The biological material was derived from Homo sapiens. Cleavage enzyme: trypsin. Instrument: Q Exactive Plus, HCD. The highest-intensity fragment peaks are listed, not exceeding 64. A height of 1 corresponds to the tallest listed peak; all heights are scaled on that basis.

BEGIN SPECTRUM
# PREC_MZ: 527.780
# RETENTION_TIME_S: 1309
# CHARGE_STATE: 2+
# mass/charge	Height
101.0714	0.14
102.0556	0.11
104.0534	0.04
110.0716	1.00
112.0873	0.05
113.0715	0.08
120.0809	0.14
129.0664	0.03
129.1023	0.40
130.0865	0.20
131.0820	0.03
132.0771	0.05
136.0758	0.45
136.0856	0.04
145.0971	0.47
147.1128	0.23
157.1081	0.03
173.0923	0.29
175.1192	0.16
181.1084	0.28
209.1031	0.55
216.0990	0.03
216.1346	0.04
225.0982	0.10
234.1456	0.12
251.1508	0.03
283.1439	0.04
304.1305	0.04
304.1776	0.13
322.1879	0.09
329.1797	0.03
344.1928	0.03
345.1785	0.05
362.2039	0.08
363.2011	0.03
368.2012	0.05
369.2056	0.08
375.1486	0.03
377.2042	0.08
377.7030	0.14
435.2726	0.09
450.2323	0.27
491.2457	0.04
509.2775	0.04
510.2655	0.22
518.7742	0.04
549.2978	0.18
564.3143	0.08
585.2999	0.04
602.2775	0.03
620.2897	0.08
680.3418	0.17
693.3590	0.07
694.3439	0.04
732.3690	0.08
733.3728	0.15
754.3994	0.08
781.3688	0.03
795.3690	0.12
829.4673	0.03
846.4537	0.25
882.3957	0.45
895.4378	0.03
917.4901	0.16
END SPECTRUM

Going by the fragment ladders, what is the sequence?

Neutral mass 1053.545 Da (precursor m/z 527.780, 2+).

y ladder as read from the C-terminus, with water plus a proton (19.018) as the base:
y1 147.1128: +128.0950 = K
y2 234.1456: +87.0328 = S
y3 362.2039: +128.0583 = Q
y4 491.2457: +129.0418 = E
y5 620.2897: +129.0440 = E
y6 733.3728: +113.0831 = L/I
y7 846.4537: +113.0809 = L/I
y8 917.4901: +71.0364 = A
From the last y ion to the intact peptide (MH+): 137.06 = H

Series: b; read from: N-terminus; start: a proton (1.007):
b2 209.1031: +208.0958 = a gap (could be A + H, in either order)
b3 322.1879: +113.0848 = L/I
b4 435.2726: +113.0847 = L/I
b5 564.3143: +129.0417 = E
b6 693.3590: +129.0447 = E
Remaining mass between the last b ion and MH+ - H2O: 343.18 = residues left unassigned

The peptide assignment is HALLEEQSK, for which the calculated mass is 1053.545 Da. The steps do not tell L from I, so the letters chosen there are not shown by the ladders.

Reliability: firm, 99%
What each peak is:
y1: 147.1128
y2: 234.1456
y3: 362.2039
y4: 491.2457
y5: 620.2897
y6: 733.3728
y7: 846.4537
y8: 917.4901
b2: 209.1031
b3: 322.1879
b4: 435.2726
b5: 564.3143
b6: 693.3590
y1-H2O: 129.1023
y1-NH3: 130.0865
y2-H2O: 216.1346
y3-H2O: 344.1928
y3-NH3: 345.1785
y5-H2O: 602.2775
b3-H2O: 304.1776
a2: 181.1084
precursor-H2O++: 518.7742
int. QS: 216.0990
imm(Q): 101.0714
imm(E): 102.0556
imm(H): 110.0716